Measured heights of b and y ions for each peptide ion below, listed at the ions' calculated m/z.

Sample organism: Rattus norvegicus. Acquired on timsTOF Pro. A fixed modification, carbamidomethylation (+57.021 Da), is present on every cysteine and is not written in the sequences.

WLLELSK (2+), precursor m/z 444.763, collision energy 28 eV
  589.36(100) = y5
  300.17(49) = b2
  476.27(49) = y4
  234.14(47) = y2
  702.44(39) = y6
  347.23(31) = y3
  742.41(6) = b6

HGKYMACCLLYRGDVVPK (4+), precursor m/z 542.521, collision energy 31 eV
  244.17(100) = y2
  863.39(99) = b14^2+
  617.29(87) = b5
  580.35(78) = y10^2+
  323.18(67) = b3
  912.92(65) = b15^2+
  841.41(49) = y14^2+
  660.36(48) = y11^2+
  1046.60(38) = y9
  922.95(37) = y15^2+
  486.25(33) = b4
  442.30(32) = y4
  775.89(29) = y13^2+
  1008.38(26) = b8
  1159.68(25) = y10
  467.26(19) = y8^2+
  688.32(17) = b6

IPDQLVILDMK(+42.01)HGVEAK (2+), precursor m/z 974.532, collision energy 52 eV
  666.38(100) = b6
  454.23(99) = b4
  326.17(73) = b3
  567.31(62) = b5
  810.45(58) = y7
  218.15(45) = y2
  779.47(37) = b7
  503.28(37) = y5
  1056.51(36) = y9
  892.55(34) = b8
  1169.60(33) = y10
  640.34(30) = y6
  446.26(29) = y4
  1007.58(25) = b9
  941.49(25) = y8
  347.19(24) = y3
  1381.75(20) = y12
  1502.80(20) = b13
  1308.72(18) = b11
  1282.68(13) = y11
  1494.83(12) = y13

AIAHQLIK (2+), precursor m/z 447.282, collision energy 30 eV
  709.44(100) = y6
  373.28(78) = y3
  638.40(76) = y5
  634.37(48) = b6
  501.34(40) = y4
  260.20(26) = y2
  521.28(24) = b5
  822.52(22) = y7
  747.45(21) = b7
  393.22(21) = b4